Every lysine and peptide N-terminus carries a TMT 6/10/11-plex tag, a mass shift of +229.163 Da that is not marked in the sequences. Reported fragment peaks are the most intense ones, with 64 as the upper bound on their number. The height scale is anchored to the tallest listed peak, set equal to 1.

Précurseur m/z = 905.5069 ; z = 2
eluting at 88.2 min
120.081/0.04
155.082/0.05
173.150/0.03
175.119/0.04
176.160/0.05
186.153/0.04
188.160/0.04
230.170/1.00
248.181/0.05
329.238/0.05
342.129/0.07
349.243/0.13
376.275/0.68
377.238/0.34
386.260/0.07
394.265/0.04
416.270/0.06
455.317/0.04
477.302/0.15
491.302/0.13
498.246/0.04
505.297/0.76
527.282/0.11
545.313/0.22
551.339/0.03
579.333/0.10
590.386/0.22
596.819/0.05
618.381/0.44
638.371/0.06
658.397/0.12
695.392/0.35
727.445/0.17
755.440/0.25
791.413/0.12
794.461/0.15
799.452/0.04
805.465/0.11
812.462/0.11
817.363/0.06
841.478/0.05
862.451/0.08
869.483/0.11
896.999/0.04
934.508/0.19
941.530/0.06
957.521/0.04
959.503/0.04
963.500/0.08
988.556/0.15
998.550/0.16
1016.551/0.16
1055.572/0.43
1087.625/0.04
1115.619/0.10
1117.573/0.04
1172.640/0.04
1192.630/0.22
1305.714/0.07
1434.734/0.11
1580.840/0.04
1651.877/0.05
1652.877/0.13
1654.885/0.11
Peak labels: 376.275 [y1]; 491.302 [y2]; 638.371 [y3]; 695.392 [y4]; 794.461 [y5]; 941.530 [y6]; 998.550 [y7]; 1055.572 [y8]; 1192.630 [y9]; 596.819 [y9++]; 1305.714 [y10]; 377.238 [b1]; 505.297 [b2]; 618.381 [b3]; 755.440 [b4]; 812.462 [b5]; 869.483 [b6]; 1016.551 [b7]; 1115.619 [b8]; 1172.640 [b9]; 1434.734 [b11]; 349.243 [a1]; 477.302 [a2]; 590.386 [a3]; 727.445 [a4]; 988.556 [a7]; 1087.625 [a8]; 896.999 [prec-NH3++]; 120.081 [immonium F]; 230.170 [whole tag]
Peptide call: FQLHGGFVGFDK, 99%
Molecular formula: C81[13C]8H130N18[15N]2O20
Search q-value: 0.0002
Observed mass: 1808.999 Da

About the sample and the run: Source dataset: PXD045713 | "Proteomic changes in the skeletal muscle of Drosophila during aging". Origin (species): Drosophila melanogaster. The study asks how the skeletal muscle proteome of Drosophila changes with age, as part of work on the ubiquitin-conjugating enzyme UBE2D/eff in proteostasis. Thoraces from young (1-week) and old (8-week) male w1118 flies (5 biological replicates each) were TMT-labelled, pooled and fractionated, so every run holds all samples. The sample: run type: fraction series; strain: w1118; material: thorax (skeletal muscle), male; mixed conditions: age 1 week and 8 weeks; fraction: 12. The digest was prepared with trypsin. Recorded with HCD fragmentation (instrument: Orbitrap Fusion).